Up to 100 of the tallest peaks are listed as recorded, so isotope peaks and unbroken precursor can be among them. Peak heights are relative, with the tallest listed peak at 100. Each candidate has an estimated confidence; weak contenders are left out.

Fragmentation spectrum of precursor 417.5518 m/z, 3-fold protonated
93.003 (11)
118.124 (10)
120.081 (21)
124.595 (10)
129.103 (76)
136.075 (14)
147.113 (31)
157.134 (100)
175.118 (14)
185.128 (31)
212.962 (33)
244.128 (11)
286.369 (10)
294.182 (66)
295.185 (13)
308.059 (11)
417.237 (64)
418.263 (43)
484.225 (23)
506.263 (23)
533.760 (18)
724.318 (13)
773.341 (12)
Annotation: 147.113: y1 +K, 294.182: y2 +F, 506.263: y4 +PD, 724.318: y5 +W[Dioxidation], 484.225: y7++ +DK, 533.760: y8++ +V, 185.128: b2 +AL, 129.103: y1-H2O, 157.134: a2, 244.128: internal DK, 120.081: imm F, 295.185: y2 13C
Interpretation: ALVDKW[Dioxidation]PDFK (prob. 0.90)
Modified residues: dioxidation on W6 | Calculated monoisotopic mass: 1249.6343 Da | Mass error: -0.6 ppm | Explained intensity: 65% | Bonds covered: 6 of 9 | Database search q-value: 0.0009 | Neutral mass: 1249.634 Da

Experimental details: Species sampled: Bos taurus. The sample: strain: German Holstein; material: kidney cortex and medulla; medium: total mixed ration, 15% crude protein. For digestion, trypsin was used. MS/MS acquired on Q Exactive HF.